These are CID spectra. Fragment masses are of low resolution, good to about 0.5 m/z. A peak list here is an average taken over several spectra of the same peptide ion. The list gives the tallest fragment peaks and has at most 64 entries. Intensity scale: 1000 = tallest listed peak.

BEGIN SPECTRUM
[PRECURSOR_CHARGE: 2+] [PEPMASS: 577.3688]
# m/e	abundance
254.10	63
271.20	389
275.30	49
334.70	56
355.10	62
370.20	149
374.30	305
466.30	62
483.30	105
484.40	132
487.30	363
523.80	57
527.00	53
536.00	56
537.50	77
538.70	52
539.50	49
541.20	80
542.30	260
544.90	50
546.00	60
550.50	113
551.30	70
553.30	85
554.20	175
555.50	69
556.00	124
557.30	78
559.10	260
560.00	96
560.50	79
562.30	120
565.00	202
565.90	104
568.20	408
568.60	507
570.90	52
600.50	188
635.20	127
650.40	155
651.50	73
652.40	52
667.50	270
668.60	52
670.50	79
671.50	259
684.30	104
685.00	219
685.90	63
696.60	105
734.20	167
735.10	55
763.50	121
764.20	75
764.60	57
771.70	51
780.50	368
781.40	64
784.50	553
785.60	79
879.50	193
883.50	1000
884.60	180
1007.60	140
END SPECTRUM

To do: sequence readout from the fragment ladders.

The precursor at m/z 577.3688, charge 2+, has a neutral mass of 1152.723 Da.

We read the y series from the C-terminus, starting from water plus a proton (19.018):
y2 275.30: +256.28 = a gap consistent with K/Q + K/Q
y3 374.30: +99.00 = V
y4 487.30: +113.00 = L/I
y5 600.50: +113.20 = L/I
y6 671.50: +71.00 = A
y7 784.50: +113.00 = L/I
y8 883.50: +99.00 = V
The gap from the last y ion to the whole peptide (MH+) is 270.23, which corresponds to a gap consistent with N + R

b ladder as read from the N-terminus, with a proton (1.007) as the base:
b ion 271.20: +270.19 = a gap consistent with N + R
b ion 370.20: +99.00 = V
b ion 483.30: +113.10 = L/I
b ion 554.20: +70.90 = A
b ion 667.50: +113.30 = L/I
b ion 780.50: +113.00 = L/I
b ion 879.50: +99.00 = V
b ion 1007.60: +128.10 = K/Q
The gap from the last b ion to the whole peptide (MH+, less water) is 128.12, which corresponds to K/Q

Result: (270.19 Da)VLALLV(K/Q)(K/Q), incomplete where a mass is shown. Mass does not tell L from I, so L stands for either.

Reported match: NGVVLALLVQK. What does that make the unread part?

270.19 Da is NGV, whose residues add up to 270.133.
Whole peptide: calculated 1152.723 Da, measured 1152.723.

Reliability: 99%
Matched peaks: y8 883.50, y7 784.50, p-H2O(2+) 568.60, b3 271.20, b8 780.50, y4 487.30, y3 374.30, b7 667.50, y6 671.50, b9 879.50, y5 600.50, y8 iso1 884.60, b6 554.20, b7-NH3 650.40, b4 370.20, b10 1007.60, b8-NH3 763.50, b5 483.30, y7 iso1 785.60, b7-NH3 iso1 651.50, b8 iso1 781.40, b3-NH3 254.10, b5-NH3 466.30, b7 iso1 668.60, y2 275.30